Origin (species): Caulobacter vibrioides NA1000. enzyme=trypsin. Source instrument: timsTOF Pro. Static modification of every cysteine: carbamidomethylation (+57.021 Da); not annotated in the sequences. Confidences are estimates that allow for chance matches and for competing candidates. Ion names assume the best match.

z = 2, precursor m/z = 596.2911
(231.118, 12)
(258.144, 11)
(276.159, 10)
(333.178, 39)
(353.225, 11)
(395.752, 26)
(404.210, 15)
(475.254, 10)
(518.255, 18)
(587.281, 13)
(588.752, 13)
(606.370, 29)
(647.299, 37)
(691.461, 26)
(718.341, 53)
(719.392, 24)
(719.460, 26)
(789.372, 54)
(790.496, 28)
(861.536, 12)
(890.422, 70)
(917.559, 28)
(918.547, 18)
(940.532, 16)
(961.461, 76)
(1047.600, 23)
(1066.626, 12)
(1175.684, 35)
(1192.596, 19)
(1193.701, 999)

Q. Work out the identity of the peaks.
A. y4 = 518.255, y5 +E = 647.299, y6 +A = 718.341, y7 +A = 789.372, y8 +T = 890.422, y9 +A = 961.461, b2 +MV = 231.118, p-H2O^2 = 587.281

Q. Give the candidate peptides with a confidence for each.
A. {"MVATAAEIDDR": "99%"}